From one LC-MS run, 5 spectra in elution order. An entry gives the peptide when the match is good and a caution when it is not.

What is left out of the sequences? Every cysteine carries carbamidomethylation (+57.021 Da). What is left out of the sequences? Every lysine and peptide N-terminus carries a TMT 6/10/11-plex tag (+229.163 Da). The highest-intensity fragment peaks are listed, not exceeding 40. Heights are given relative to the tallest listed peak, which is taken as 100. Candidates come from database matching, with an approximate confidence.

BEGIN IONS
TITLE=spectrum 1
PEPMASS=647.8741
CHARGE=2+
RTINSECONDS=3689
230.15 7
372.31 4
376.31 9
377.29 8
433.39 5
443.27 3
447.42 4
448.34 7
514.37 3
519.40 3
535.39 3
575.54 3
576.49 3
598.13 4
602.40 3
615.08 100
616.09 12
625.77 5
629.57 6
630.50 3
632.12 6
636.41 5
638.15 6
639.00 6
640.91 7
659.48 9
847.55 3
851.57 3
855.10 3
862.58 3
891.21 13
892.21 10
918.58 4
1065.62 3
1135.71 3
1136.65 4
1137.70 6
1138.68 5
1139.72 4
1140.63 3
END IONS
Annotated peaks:
376.31  y1
433.39  y2
659.48  y4
847.55  y6
918.58  y7
377.29  b1
448.34  b2
535.39  b3
636.41  b4
862.58  b6
Proposed sequence: FASTPEGK (0.99)

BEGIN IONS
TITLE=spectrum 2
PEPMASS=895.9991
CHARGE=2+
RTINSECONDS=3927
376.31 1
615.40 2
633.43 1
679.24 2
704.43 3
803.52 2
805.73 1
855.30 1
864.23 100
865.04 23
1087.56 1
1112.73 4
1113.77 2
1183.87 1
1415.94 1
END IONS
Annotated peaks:
376.31  y1
633.43  y3
704.43  y4
803.52  y5
1112.73  y8
679.24  b4
1087.56  b8
615.40  y3-H2O
1113.77  y8 iso1
Proposed sequence: M(+15.99)ACAPLVVAQEK (0.90)

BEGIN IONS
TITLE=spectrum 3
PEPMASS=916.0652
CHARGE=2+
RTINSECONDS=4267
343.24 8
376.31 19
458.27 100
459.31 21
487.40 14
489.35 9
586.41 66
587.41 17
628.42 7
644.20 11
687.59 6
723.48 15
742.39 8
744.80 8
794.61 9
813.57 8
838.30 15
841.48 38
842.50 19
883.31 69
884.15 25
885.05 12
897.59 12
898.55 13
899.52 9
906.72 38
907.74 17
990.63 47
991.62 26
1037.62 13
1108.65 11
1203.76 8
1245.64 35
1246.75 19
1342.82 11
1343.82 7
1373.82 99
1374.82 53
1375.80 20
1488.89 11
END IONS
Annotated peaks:
376.31  y1
489.35  y2
586.41  y3
723.48  y4
794.61  y5
990.63  y7
1203.76  y10
1373.82  y12
687.59  y12(2+)
1488.89  y13
744.80  y13(2+)
343.24  b1
458.27  b2
628.42  b4
742.39  b6
841.48  b7
1037.62  b9
1108.65  b10
1245.64  b11
1342.82  b12
487.40  a3
813.57  a7
906.72  precursor-H2O(2+)
459.31  b2 iso1
587.41  y3 iso1
842.50  b7 iso1
991.62  y7 iso1
1246.75  b11 iso1
1343.82  b12 iso1
1374.82  y12 iso1
Proposed sequence: LN(+0.98)GLGGVPVAHPLK (0.99)

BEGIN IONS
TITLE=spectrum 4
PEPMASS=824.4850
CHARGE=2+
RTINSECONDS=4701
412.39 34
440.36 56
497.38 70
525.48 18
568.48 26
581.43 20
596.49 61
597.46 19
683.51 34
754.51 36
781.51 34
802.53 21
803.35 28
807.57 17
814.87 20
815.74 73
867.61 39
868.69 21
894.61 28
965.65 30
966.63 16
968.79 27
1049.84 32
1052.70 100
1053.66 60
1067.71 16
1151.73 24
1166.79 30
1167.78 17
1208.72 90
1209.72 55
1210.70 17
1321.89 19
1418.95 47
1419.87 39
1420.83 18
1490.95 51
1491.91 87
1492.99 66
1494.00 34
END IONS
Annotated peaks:
581.43  y5
781.51  y7
894.61  y8
965.65  y9
1052.70  y10
1151.73  y11
1208.72  y12
1321.89  y13
440.36  b2
497.38  b3
596.49  b4
683.51  b5
754.51  b6
867.61  b7
968.79  b8
1067.71  b9
1166.79  b10
412.39  a2
568.48  a4
815.74  precursor-H2O(2+)
597.46  b4 iso1
868.69  b7 iso1
966.63  y9 iso1
1053.66  y10 iso1
1167.78  b10 iso1
1209.72  y12 iso1
Proposed sequence: PIGVSAITVVGSYR (0.99)

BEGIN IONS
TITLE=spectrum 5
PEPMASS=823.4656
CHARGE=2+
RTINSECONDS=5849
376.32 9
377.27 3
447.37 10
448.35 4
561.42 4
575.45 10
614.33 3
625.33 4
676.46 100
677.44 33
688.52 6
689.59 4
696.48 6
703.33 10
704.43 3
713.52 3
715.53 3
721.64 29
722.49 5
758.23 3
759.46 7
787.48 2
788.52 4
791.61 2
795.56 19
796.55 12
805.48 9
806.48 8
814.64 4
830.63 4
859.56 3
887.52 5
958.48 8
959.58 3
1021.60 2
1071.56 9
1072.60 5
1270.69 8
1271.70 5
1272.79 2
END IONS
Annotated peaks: no assignments
Proposed sequence: unassigned

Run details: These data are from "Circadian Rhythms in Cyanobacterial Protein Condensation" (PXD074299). The sample derives from Synechococcus elongatus PCC 7942 = FACHB-805. The peptides result from digestion with trypsin. Instrument = Orbitrap Fusion Lumos; fragmentation = CID. Fragment m/z values are accurate only to about 0.5.